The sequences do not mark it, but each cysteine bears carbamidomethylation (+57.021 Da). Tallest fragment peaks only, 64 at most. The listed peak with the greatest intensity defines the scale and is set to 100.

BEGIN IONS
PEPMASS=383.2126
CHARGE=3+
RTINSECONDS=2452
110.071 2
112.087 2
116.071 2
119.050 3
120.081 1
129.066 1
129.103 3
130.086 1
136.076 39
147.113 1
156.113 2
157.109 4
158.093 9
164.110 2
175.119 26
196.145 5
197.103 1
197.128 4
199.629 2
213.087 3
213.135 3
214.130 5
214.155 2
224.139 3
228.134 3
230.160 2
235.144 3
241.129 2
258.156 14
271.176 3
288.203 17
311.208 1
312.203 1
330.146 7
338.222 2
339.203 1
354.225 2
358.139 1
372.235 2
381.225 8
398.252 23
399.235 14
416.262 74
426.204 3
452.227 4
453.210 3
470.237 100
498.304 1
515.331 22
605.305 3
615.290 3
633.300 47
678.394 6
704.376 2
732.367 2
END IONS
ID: RTPDYVQIR 99%
Chemical formula: C50H82N16O15 | Theoretical neutral mass: 1146.6146 Da | Precursor error: +1.2 ppm | Bond coverage: 6 of 8 | Protein match: Procollagen galactosyltransferase 2 (COLGALT2, Q8IYK4) | Residues: 214-222 | Neutral mass: 1146.616 Da | Residues the ladder does not order: R1-T2, P3-D4
Peaks accounted for: 175.119 is y1 +R; 288.203 is y2 +I; 416.262 is y3 +Q; 515.331 is y4 +V; 678.394 is y5 +Y; 258.156 is b2 +RT; 470.237 is b4 +PD; 633.300 is b5 +Y; 732.367 is b6 +V; 157.109 is y1-H2O; 158.093 is y1-NH3; 271.176 is y2-NH3; 398.252 is y3-H2O; 399.235 is y3-NH3; 498.304 is y4-NH3; 241.129 is b2-NH3; 452.227 is b4-H2O; 453.210 is b4-NH3; 615.290 is b5-H2O; 230.160 is a2; 605.305 is a5; 704.376 is a6; 213.087 is int PD; 228.134 is int VQ; 112.087 is Imm-R-NH3; 136.076 is Imm-Y

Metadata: Material from Homo sapiens was analysed. The proteins were cleaved with trypsin. MS2 fragmentation method: HCD.